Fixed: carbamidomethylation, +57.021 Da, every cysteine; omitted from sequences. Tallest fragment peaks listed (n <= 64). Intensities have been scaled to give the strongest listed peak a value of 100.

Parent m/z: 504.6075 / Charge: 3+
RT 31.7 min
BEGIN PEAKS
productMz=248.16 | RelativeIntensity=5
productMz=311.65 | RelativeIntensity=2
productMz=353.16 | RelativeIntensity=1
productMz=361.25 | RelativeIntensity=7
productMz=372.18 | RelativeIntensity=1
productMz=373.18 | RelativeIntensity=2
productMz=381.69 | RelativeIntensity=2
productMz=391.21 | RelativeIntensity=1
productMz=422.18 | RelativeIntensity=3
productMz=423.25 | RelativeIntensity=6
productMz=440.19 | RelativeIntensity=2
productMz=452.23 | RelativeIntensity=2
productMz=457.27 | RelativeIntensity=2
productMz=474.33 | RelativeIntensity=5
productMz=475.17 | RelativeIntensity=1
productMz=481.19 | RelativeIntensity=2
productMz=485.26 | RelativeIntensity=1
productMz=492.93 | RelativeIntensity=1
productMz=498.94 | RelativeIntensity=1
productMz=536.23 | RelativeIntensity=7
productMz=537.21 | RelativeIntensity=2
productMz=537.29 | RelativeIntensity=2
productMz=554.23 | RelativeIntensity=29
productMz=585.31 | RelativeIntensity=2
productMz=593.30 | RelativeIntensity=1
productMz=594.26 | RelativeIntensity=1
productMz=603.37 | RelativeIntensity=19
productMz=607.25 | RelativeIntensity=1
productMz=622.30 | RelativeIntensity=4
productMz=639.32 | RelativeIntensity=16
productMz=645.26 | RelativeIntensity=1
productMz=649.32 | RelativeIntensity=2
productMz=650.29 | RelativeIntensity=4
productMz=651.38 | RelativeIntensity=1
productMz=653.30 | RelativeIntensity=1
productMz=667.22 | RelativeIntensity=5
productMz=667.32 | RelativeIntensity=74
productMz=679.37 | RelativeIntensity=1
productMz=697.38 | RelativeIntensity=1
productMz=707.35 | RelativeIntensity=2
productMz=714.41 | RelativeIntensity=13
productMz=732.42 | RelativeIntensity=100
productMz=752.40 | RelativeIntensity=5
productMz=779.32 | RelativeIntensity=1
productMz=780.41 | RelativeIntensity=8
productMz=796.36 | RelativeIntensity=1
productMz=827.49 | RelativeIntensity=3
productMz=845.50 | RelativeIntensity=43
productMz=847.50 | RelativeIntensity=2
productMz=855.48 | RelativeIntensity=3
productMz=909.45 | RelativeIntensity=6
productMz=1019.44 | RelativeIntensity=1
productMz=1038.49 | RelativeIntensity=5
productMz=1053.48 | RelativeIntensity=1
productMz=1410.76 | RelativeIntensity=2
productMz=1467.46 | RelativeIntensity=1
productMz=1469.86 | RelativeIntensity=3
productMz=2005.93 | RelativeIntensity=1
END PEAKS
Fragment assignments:
y(2) 248.16
y(3) 361.25
y(4) 474.33
y(5) 603.37
y(6) 732.42
y(7) 845.50
y(7)^2+ 423.25
y(12) 1410.76
b(3) 353.16
b(4) 440.19
b(5) 554.23
b(6) 667.32
b(7) 780.41
b(8) 909.45
b(9) 1038.49
y(6)-H2O 714.41
y(7)-H2O 827.49
y(12)-NH3^2+ 697.38
b(4)-H2O 422.18
b(5)-H2O 536.23
b(5)-NH3 537.21
b(6)-H2O 649.32
b(6)-NH3 650.29
b(7)-H2O^2+ 381.69
a(6) 639.32
precursor-NH3^3+ 498.94
int. LEE 372.18
int. HSNI 452.23
int. EILT 457.27
Likeliest peptide: TNHSNILEEILTK - secure
PTMs: none
Molecular formula: C65H110N18O23
Backbone bonds with an ion: 10 of 12
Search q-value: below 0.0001
Protein: ATP synthase subunit alpha (atp1, A0A222AK68)
Location: 472-484
Protein's organism: Phytophthora nicotianae
Precursor neutral mass: 1510.801 Da
Stretches of unproven order: N2-H3, T12-K13

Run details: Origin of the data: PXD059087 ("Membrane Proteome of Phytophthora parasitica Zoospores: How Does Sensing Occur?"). The sample comes from Phytophthora nicotianae. Conditions of this sample: material: zoospore flagella membrane fraction; time: zoospore stage; medium: V8 liquid medium, then 2% water agar for 7 days, zoospores released in water; extract: membrane-enriched (Mem-PER), SDS-PAGE gel band in-gel tryptic digest. The protease here was trypsin. Instrument for these spectra: timsTOF Pro.